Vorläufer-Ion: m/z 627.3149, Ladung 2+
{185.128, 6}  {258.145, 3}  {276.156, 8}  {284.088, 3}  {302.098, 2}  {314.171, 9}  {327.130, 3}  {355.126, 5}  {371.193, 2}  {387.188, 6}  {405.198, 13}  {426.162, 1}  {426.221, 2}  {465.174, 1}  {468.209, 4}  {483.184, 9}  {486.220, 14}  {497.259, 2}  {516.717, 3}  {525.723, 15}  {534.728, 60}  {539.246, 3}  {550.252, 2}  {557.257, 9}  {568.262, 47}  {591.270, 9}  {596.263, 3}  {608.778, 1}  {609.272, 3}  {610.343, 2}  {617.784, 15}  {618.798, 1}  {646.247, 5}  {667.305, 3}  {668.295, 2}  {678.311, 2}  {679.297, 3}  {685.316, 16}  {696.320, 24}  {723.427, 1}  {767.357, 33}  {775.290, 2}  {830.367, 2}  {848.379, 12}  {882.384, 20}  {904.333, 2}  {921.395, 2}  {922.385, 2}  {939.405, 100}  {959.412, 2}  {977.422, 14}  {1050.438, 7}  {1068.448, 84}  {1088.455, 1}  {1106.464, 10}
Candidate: ESDAQILAGGHR
Chance of being right: 0.90
PTMs: none
Calculated monoisotopic mass: 1252.6160 Da
Mass error: -0.6 ppm
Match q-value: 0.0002
From protein: Putative aldehyde dehydrogenase AldA (aldA, Q99X54)
Protein positions: 350-361
Taxon: Staphylococcus aureus
Order taken from the database: E1-Q5, G9-R12
Ions assigned: 426.221 [y4]; 497.259 [y5]; 610.343 [y6]; 618.798 [precursor-NH3++]; 723.427 [y7]

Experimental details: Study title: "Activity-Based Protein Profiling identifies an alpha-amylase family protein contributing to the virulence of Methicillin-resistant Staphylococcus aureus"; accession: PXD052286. Derived from Staphylococcus aureus. Experimental condition: strain: USA300 JE2; material: cells; medium: tryptic soy agar with 100 mM MgCl2; time: 24 h growth; extract: streptavidin enrichment of probe-labelled proteins. The protein sample was treated with trypsin for digestion. Run on LTQ Orbitrap, fragmented with CID.